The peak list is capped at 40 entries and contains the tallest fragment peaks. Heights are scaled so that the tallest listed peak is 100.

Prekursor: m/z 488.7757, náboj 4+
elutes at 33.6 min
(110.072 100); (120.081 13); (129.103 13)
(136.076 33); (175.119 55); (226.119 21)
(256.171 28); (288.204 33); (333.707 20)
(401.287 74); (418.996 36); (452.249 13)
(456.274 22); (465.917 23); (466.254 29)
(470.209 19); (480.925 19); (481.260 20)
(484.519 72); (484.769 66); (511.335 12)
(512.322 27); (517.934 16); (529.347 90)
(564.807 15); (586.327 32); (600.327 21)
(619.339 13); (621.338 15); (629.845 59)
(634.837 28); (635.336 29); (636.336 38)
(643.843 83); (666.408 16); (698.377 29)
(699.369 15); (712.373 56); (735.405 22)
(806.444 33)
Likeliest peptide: RWLYQRPQASHQLLR
Match probability: 0.99
Alternatives: none
Chemical formula: C88H138N30O21
Monoisotopic mass: 1951.0653 Da
Precursor error: +4.3 ppm
Backbone bonds with an ion: 10 of 14
From protein: Uroporphyrinogen decarboxylase (UROD, P06132)
Location: 179-193
Observed mass: 1951.074 Da
Annotated peaks: y1 +R = 175.119, y2 +L = 288.204, y3 +L = 401.287, y4 +Q = 529.347, y5 +H = 666.408, y5++ = 333.707, b3 +RWL = 456.274, b4 +Y = 619.339, b6++ +QR = 452.249, b8++ +PQ = 564.807, b9++ +A = 600.327, b10++ +S = 643.843, b11++ +H = 712.373, b12+++ +Q = 517.934, y4-H2O = 511.335, y4-NH3 = 512.322, b10-H2O++ = 634.837, b10-NH3++ = 635.336, p-NH3++++ = 484.519, internal PQ = 226.119, immonium H = 110.072, immonium Y = 136.076, p-NH3++++ isotope = 484.769

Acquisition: Sample source (organism): Homo sapiens. Cleaved with trypsin. MS2 fragmentation method: HCD.